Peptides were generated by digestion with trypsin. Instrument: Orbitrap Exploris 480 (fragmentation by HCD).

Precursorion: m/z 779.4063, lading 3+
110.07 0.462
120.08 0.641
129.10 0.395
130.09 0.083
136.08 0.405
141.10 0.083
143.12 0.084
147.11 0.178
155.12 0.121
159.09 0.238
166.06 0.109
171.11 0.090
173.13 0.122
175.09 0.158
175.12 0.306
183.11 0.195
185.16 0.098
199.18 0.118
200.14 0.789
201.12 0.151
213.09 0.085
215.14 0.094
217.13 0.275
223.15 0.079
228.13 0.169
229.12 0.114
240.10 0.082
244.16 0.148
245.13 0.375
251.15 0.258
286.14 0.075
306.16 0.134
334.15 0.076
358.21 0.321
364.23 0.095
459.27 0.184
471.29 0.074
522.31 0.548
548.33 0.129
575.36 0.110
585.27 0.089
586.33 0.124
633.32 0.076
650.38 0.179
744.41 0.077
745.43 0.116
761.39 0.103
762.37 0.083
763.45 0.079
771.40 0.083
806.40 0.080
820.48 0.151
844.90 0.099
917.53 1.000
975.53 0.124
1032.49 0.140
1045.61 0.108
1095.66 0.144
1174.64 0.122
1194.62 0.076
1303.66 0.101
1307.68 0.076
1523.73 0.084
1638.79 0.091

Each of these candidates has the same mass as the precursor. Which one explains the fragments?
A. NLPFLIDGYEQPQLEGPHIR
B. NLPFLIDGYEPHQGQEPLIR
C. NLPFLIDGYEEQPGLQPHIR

Option C, NLPFLIDGYEEQPGLQPHIR. Tally of matched b and y ions: 7 for A, 6 for B and 13 for C.

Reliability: near certain
Annotation: y8 (917.53); a2 (200.14); immonium F (120.08); y4 (522.31); immonium H (110.07); immonium Y (136.08); internal PF (245.13); internal LPF (358.21); y1 (175.12); internal PF-CO (217.13); internal HI (251.15); y8++ (459.27); y5 (650.38); b2 (228.13); y7 (820.48); y10 (1174.64); y9 (1045.61); y11 (1303.66); y14 (1638.79); internal GL (171.11); internal GL-CO (143.12); y13 (1523.73); y6 (763.45); internal HI-CO (223.15); internal IDG (286.14); internal LPFL (471.29)